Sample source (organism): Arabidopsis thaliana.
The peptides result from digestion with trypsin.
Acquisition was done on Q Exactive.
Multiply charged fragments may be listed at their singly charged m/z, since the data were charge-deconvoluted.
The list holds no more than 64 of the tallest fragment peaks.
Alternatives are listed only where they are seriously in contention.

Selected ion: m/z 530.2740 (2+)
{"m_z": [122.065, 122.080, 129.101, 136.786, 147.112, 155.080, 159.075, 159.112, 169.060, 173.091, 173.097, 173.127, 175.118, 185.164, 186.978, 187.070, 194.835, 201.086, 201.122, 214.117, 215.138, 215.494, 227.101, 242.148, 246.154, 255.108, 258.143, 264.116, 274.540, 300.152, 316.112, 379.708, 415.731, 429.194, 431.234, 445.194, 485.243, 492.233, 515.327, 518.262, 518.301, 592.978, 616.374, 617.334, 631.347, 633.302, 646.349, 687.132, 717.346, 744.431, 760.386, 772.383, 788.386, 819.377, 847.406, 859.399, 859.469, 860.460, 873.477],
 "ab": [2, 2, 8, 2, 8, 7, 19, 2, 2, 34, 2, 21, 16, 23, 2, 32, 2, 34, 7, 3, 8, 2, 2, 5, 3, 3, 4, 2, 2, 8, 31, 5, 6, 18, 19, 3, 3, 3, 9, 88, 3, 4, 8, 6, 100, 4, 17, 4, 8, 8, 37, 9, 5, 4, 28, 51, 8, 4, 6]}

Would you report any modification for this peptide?
No, none.

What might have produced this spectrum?
GEEIISGAQR
Probability correct: 99%
Alternative assignments: none close

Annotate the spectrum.
a_2 = 159.075 | b_2-H2O = 169.060 | int IS-CO = 173.127 | y_1 = 175.118 | b_2 = 187.070 | int IS = 201.122 | int ISG = 258.143 | b_3 = 316.112 | b_4 = 429.194 | y_4 = 431.234 | y_5 = 518.262 | y_6 = 631.347 | y_7 = 744.431 | y_8 = 873.477